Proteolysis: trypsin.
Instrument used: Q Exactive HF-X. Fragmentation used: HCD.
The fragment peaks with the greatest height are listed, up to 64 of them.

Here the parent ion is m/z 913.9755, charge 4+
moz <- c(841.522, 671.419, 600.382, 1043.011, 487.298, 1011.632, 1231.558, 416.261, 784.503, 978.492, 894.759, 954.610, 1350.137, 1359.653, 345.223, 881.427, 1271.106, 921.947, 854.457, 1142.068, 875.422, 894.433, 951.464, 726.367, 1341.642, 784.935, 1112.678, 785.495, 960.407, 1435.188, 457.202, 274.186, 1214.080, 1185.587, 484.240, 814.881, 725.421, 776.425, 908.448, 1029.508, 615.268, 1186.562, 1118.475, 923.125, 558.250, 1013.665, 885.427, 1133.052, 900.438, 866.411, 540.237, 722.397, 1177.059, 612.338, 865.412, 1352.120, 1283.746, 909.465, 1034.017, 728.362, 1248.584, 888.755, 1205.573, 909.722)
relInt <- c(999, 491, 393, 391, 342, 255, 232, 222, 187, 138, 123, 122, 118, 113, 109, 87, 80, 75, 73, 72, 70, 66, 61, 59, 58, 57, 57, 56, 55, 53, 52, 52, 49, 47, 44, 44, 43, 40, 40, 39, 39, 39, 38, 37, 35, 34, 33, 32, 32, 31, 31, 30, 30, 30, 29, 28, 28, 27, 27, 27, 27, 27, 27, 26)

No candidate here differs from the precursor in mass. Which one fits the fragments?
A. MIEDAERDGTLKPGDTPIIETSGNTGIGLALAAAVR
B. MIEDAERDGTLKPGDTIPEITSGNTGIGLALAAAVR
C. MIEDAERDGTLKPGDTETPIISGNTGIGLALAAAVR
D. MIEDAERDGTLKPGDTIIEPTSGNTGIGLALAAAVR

The answer is MIEDAERDGTLKPGDTIIEPTSGNTGIGLALAAAVR, option D.

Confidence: 0.99
Assignments:
y9	841.522
y7	671.419
y6	600.382
b19²⁺	1043.011
y5	487.298
y11	1011.632
b11	1231.558
y4	416.261
y8	784.503
b18²⁺	978.492
y10	954.610
b26²⁺	1350.137
b12	1359.653
y3	345.223
b25³⁺	881.427
b24²⁺	1271.106
b17²⁺	921.947
b21²⁺	1142.068
b12-H2O	1341.642
y17²⁺	784.935
y12	1112.678
b8	960.407
b28²⁺	1435.188
int PTSGN	457.202
y2	274.186
b23²⁺	1214.080
b22²⁺	1185.587
int PGDTI	484.240
b15²⁺	814.881
y17-NH3²⁺	776.425
b10	1118.475
int PTSGNT	558.250
b21-H2O²⁺	1133.052
b26³⁺	900.438
b22-NH3²⁺	1177.059
b16²⁺	865.412
y14	1283.746
precursor-H2O⁴⁺	909.465
b19-H2O²⁺	1034.017
b23-NH3²⁺	1205.573
precursor-NH3⁴⁺	909.722